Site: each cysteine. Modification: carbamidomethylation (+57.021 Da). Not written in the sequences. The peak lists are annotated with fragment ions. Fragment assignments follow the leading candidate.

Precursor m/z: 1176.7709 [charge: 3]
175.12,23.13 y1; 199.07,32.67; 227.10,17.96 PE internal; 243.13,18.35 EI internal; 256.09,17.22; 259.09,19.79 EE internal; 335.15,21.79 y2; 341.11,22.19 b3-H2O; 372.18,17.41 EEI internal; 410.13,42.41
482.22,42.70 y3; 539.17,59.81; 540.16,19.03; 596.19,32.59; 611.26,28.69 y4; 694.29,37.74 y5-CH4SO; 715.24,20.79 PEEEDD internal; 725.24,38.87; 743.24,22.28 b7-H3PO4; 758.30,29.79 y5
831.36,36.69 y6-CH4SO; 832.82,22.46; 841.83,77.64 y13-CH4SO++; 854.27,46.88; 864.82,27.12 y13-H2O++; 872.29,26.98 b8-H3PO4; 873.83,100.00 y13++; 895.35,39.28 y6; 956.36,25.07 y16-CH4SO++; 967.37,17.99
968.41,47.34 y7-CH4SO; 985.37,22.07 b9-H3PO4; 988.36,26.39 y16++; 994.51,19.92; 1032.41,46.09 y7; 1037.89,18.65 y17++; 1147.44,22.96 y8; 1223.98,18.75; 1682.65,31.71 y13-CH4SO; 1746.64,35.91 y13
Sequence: EDNS[+79.9663]EGEEILEEVGGDPEEEDDHHM[+15.9949]EFCR 99%
Modifications: phosphorylation on S4 and oxidation on M25
Formula: C138H203N38O65PS2
Calculated mass: 3527.2926 Da
Error: -0.5 ppm
Explained intensity: 71%
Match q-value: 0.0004
Protein match: Chromodomain-helicase-DNA-binding protein 4 (Chd4, Q6PDQ2)
Species: Mus musculus
Order not fixed by the main ion series: E1-E12, G14-D16, P17-D21

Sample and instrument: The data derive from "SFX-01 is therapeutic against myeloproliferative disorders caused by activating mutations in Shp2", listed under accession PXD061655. Material from Mus musculus was analysed. The proteins underwent trypsin digestion. The mass spectrometer was Q Exactive.